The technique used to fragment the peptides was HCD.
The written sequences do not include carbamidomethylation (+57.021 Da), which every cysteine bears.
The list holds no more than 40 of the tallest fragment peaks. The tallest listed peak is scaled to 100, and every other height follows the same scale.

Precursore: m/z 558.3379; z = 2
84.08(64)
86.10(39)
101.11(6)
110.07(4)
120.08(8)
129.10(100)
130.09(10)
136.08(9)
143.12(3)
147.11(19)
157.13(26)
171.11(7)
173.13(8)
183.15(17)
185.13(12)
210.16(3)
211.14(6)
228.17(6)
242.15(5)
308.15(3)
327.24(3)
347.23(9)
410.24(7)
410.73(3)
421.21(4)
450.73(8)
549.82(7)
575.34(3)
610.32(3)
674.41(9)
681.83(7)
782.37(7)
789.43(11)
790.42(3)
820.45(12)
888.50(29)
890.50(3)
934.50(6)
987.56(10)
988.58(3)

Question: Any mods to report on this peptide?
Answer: The answer is no.

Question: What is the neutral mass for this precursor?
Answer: In daltons, 1114.661, from (m/z − 1.00728) × 2.

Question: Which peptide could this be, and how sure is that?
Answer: KVVDVLDSIK, near certain

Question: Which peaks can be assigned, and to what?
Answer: 84.08 imm K-NH3, 86.10 imm L/I, 101.11 a1, 129.10 y1-H2O, 130.09 y1-NH3, 147.11 y1, 210.16 b2-H2O, 211.14 b2-NH3, 228.17 b2, 327.24 b3, 347.23 y3, 549.82 parent-NH3²⁺, 575.34 y5, 674.41 y6, 789.43 y7, 888.50 y8, 987.56 y9

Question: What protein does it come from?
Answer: Carbonic anhydrase 2 (CA2, P00918), residues 158 to 167.

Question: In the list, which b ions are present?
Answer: b2 and b3.

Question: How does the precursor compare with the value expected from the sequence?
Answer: Calculated m/z 558.3372 implies an error of +1.3 ppm.

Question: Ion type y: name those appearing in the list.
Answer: y1, y3, y5, y6, y7, y8 and y9.